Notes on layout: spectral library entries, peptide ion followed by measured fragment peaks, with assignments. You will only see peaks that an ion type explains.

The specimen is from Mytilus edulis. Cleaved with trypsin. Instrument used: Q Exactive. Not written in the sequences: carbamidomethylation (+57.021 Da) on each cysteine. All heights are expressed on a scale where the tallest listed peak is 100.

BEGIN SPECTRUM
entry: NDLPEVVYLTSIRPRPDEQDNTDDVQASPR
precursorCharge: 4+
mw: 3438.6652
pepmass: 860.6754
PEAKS
(255.144,5) "y2-17"
(272.170,4) "y2"
(325.150,5) "b3-18"
(326.134,6) "b3-17"
(326.170,13) "int DLP"
(343.160,33) "b3"
(425.237,4) "int PEVV"
(430.239,4) "y4"
(558.298,5) "y5"
(588.297,4) "int PEVVY"
(657.366,27) "y6"
(772.393,15) "y7"
(775.137,2) "y27^4+"
(775.383,5) "y27^4+ M+1"
(775.634,7) "y27^4+ M+2"
(924.792,7) "y24^3+"
(925.125,13) "y24^3+ M+1"
(957.816,11) "y25^3+"
(970.436,4) "y17^2+"
(988.469,2) "y9"
(1000.828,8) "y26^3+"
(1001.162,19) "y26^3+ M+1"
(1033.174,100) "y27^3+"
(1070.867,8) "y28^3+"
(1085.482,2) "y10-17"
(1102.505,16) "y10"
(1140.037,3) "y20-17^2+"
(1190.553,5) "y21-17^2+"
(1328.619,5) "y23-17^2+"
(1345.594,2) "y12"
(1378.160,4) "y24-17^2+"
(1474.636,14) "y13"
END SPECTRUM
ID confidence: almost certain